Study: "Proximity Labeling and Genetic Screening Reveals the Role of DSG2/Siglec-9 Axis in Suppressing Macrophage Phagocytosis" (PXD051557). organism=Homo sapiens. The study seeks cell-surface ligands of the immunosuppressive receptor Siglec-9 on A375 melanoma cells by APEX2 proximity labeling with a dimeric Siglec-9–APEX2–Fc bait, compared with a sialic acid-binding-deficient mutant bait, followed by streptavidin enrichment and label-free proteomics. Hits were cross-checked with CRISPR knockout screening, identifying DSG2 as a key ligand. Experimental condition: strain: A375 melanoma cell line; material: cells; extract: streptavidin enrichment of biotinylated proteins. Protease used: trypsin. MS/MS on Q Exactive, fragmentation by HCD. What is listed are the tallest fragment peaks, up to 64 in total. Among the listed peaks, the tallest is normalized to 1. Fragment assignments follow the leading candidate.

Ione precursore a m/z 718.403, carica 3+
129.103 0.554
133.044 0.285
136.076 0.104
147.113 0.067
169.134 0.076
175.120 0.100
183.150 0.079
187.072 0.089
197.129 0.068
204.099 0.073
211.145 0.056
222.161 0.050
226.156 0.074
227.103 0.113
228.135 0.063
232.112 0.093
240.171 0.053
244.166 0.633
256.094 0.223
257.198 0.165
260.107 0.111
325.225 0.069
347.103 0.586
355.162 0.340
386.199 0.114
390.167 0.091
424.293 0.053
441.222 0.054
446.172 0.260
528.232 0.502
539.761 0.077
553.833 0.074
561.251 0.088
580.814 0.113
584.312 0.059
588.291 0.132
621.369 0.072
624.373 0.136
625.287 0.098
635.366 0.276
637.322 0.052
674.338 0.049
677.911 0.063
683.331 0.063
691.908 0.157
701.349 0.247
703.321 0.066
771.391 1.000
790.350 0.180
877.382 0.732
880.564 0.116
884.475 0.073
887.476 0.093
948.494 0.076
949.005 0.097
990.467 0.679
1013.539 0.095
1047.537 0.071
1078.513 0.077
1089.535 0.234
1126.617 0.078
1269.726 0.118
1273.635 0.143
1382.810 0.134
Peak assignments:
b2++ 129.103
imm. Y 136.076
y1+ 147.113
y2-H2O+ 226.156
b2-NH3+ 240.171
y2+ 244.166
b2+ 257.198
internal KPV 325.225
y7++ 386.199
internal PEY 390.167
internal PVKV 424.293
internal PISDD 528.232
b10++ 553.833
y5+ 561.251
internal PVKVEA 624.373
internal PISDDP 625.287
b11++ 635.366
y11++ 637.322
y6+ 674.338
b12++ 691.908
y7+ 771.391
b8+ 880.564
y8+ 884.475
y17++ 949.005
y9+ 1047.537
b11+ 1269.726
y11+ 1273.635
b12+ 1382.810
Putative peptide: KKPVKVEAPEYIPISDDPK
Confidence: high
Lower-ranked matches: none
Mods: none
Elemental formula: C99H161N23O30
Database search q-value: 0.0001
Protein: Lysine-rich nucleolar protein 1 (KNOP1, Q1ED39)
Residues: 245-263
Precursor neutral mass: 2152.187 Da